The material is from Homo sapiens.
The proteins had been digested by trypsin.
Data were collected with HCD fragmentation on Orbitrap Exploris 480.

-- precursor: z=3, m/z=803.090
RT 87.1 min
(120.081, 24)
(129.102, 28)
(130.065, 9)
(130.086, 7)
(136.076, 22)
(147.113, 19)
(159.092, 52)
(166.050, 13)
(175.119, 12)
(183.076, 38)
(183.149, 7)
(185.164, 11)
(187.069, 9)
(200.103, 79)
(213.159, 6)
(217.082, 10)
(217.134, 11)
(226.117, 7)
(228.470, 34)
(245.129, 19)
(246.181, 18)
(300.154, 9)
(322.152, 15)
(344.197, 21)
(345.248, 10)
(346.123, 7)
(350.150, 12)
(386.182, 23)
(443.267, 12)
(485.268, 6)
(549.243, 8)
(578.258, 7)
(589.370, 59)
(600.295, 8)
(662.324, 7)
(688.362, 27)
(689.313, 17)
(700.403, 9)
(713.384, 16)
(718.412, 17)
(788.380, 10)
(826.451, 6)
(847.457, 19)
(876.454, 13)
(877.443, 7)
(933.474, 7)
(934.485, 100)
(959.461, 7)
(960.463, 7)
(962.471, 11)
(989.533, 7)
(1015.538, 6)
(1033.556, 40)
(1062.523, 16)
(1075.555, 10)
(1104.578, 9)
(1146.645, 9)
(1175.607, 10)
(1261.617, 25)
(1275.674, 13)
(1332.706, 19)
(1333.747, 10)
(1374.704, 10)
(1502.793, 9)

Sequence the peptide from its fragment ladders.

Given a precursor m/z of 803.090 and a charge of 3+, the neutral mass equals 2406.248 Da.

The y-ion series, read from the C-terminus, with a start of 19.018 (water plus a proton):
y1 147.113: +128.095 = K
y2 246.181: +99.068 = V
y3 345.248: +99.067 = V
y5 589.370: +244.122 = tentatively F + P, or L/I + M, order unknown
y6 718.412: +129.042 = E
y7 847.457: +129.045 = E
y8 934.485: +87.028 = S
y9 1033.556: +99.071 = V
y10 1146.645: +113.089 = L/I
y11 1275.674: +129.029 = E
y12 1332.706: +57.032 = G
y14 1502.793: +170.087 = tentatively A + V, or G + L/I, order unknown
The whole peptide (MH+) lies 904.46 above the last y ion, matching an unassigned stretch

Reading the b ions from the N-terminus, with a proton (1.007) as the start:
b2 200.103: +199.096 = tentatively A + Q, order unknown
b3 386.182: +186.079 = W
b4 549.243: +163.061 = Y
b5 662.324: +113.081 = L/I
b? 962.471: +300.147 = an unassigned stretch
b? 1075.555: +113.084 = L/I
b? 1261.617: +186.062 = tentatively W, or A + D, or E + G, order unknown
b? 1374.704: +113.087 = L/I

From b 662.324, y 1502.793 and the neutral mass: 243.15 = tentatively R + S, order unknown
From b 962.471, y 1502.793 and the neutral mass: 57.00 = G

Reading, N- to C-terminus: {199.096}WYL{243.15}GLGELVSEE{244.122}VVK (unresolved stretches are given as masses). L stands for leucine or isoleucine, which have the same mass.

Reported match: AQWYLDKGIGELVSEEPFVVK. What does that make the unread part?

The gap of 199.096 is AQ, calculated 199.096.
The gap of 243.15 is DK, calculated 243.122.
The gap of 244.122 is PF, calculated 244.121.
The whole peptide comes to 2406.247 Da, against 2406.248 measured.

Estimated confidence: 99%
Assignments: 147.11 [y1], 246.18 [y2], 345.25 [y3], 589.37 [y5], 718.41 [y6], 847.46 [y7], 934.49 [y8], 1033.56 [y9], 1146.65 [y10], 1275.67 [y11], 1332.71 [y12], 1502.79 [y14], 1104.58 [y19++], 200.10 [b2], 386.18 [b3], 549.24 [b4], 662.32 [b5], 962.47 [b8], 1075.56 [b9], 1261.62 [b11], 1374.70 [b12], 129.10 [y1-H2O], 130.09 [y1-NH3], 700.40 [y6-H2O], 1015.54 [y9-H2O], 183.08 [b2-NH3], 185.16 [LV-CO internal], 187.07 [GE internal], 213.16 [LV internal], 217.08 [SE internal], 217.13 [PF-CO internal], 245.13 [PF internal], 300.15 [IGE internal], 322.15 [WY-CO internal], 344.20 [PFV internal], 346.12 [SEE internal], 350.15 [WY internal], 443.27 [PFVV internal], 578.26 [WYLD internal], 120.08 [immonium F], 136.08 [immonium Y], 159.09 [immonium W]